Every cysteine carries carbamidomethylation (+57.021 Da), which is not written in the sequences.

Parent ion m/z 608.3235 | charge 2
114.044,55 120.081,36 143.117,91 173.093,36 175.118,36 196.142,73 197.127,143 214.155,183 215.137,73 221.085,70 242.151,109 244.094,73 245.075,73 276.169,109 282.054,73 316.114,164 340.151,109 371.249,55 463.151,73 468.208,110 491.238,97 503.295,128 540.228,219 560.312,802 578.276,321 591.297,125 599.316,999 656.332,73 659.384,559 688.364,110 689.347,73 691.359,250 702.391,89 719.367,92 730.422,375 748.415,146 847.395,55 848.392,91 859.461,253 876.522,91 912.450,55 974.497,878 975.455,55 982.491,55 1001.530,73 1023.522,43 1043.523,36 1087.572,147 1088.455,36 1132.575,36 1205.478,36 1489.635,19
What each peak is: [(175.12, "y1 +R"), (276.17, "y2 +T"), (503.30, "y4 +NI"), (560.31, "y5 +G"), (659.38, "y6 +V"), (730.42, "y7 +A"), (859.46, "y8 +E"), (974.50, "y9 +D"), (1087.57, "y10 +L"), (242.15, "b2 +QL"), (656.33, "b6"), (340.15, "b3-NH3"), (468.21, "b4-H2O"), (540.23, "b5-NH3"), (1023.52, "b10-H2O"), (214.16, "a2"), (599.32, "prec-H2O++"), (215.14, "int IT"), (245.08, "int DE"), (316.11, "int DEA")]
Assignment: QLDEAVGNITR
Confidence: probable, 90%
Other contenders: none found
Mods: none
Mass error: +5.7 ppm
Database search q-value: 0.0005
Precursor neutral mass: 1214.632 Da

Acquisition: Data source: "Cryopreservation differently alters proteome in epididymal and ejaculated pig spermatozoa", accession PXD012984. The sample analysed here came from Sus scrofa domesticus. Experimental condition: material: spermatozoa. The proteins had been digested by trypsin. Spectrometer: TripleTOF 5600.